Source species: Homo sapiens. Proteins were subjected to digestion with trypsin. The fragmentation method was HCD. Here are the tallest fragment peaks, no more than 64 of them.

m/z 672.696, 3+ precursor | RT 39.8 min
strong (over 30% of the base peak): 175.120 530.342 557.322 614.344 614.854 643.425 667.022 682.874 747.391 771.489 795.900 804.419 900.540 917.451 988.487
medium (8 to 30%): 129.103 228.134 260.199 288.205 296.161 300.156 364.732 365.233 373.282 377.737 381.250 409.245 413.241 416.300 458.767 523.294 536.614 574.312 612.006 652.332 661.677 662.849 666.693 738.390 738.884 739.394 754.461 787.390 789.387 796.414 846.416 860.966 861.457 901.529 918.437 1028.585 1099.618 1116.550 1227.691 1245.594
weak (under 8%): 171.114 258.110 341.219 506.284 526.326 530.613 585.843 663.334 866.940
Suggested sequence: [Gln->pyro-Glu]-QALLNEHGAAQEQLNKIR
Chance of being right: 0.99
Formula: C86H142N28O28 | Backbone bonds with an ion: 16 of 17 | From protein: Hyaluronan mediated motility receptor (HMMR, O75330) | Position in protein: 605-622 | Measured neutral mass: 2015.066 Da
Matched peaks: 804.419: y(14)²⁺; 682.874: y(12)²⁺; 643.425: y(5); 530.342: y(4); 900.540: y(7); 614.344: y(11)²⁺; 175.120: y(1); 771.489: y(6); 667.022: precursor-NH3³⁺; 988.487: b(10); 917.451: b(9); 795.900: y(14)-NH3²⁺; 747.391: y(13)²⁺; 574.312: y(15)³⁺; 860.966: y(15)²⁺; 1116.550: b(11); 296.161: b(3); 288.205: y(2); 612.006: y(16)³⁺; 1227.691: y(11); 409.245: b(4); 381.250: a(4); 666.693: precursor-H2O³⁺; 1245.594: b(12); 377.737: y(6)-NH3²⁺; 1099.618: y(9); 738.884: y(13)-NH3²⁺; 652.332: b(6); 789.387: b(7); 1028.585: y(8); 738.390: y(13)-H2O²⁺; 416.300: y(3); 846.416: b(8); 228.134: int LN; 523.294: b(5); 754.461: y(6)-NH3; 258.110: int QE; 341.219: int LLN; 506.284: y(8)-NH3²⁺; 585.843: y(10)²⁺